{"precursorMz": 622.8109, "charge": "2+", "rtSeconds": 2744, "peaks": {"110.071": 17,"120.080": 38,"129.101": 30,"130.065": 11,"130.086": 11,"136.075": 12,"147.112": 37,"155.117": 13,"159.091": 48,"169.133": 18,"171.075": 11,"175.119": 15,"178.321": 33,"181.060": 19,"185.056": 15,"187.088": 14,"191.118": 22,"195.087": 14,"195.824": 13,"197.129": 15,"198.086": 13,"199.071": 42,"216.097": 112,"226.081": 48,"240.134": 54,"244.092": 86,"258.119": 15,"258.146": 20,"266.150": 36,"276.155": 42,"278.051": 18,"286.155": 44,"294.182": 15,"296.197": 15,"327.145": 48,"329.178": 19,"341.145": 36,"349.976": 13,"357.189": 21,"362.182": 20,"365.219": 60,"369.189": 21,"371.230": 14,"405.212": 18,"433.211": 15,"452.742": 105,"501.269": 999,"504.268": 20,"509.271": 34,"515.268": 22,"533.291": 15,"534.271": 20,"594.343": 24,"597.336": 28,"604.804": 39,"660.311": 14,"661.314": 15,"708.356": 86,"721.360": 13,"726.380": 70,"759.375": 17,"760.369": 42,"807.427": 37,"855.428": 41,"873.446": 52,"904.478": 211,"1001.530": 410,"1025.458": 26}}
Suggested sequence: NEPPVGFVEEK
How sure: 99%
Modified residues: none
Backbone bonds with an ion: 7 of 10
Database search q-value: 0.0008
Precursor neutral mass: 1243.607 Da
Stretches of unproven order: N1-E2, G6-F7, V8-E9
Annotated peaks:
| m/z | ion |
|---|---|
| 147.112 | y1 +K |
| 276.155 | y2 +E |
| 504.268 | y4 +VE |
| 708.356 | y6 +GF |
| 807.427 | y7 +V |
| 904.478 | y8 +P |
| 452.742 | y8^2 |
| 1001.530 | y9 +P |
| 501.269 | y9^2 |
| 244.092 | b2 +NE |
| 341.145 | b3 +P |
| 129.101 | y1-H2O |
| 130.086 | y1-NH3 |
| 258.146 | y2-H2O |
| 226.081 | b2-H2O |
| 216.097 | a2 |
| 169.133 | int(PV-CO) |
| 197.129 | int(PV) |
| 294.182 | int(PPV) |
| 433.211 | int(GFVE) |
| 597.336 | int(PPVGFV) |
| 120.080 | immonium F |

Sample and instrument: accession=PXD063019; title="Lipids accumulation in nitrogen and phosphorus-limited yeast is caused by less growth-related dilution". Species listed for the study: Yarrowia lipolytica and Rhodotorula toruloides. Recorded for this sample: strain: IFO0880; material: cells; method: label-free data-dependent acquisition, Orbitrap Fusion Lumos. enzyme=trypsin. Ions fragmented via HCD.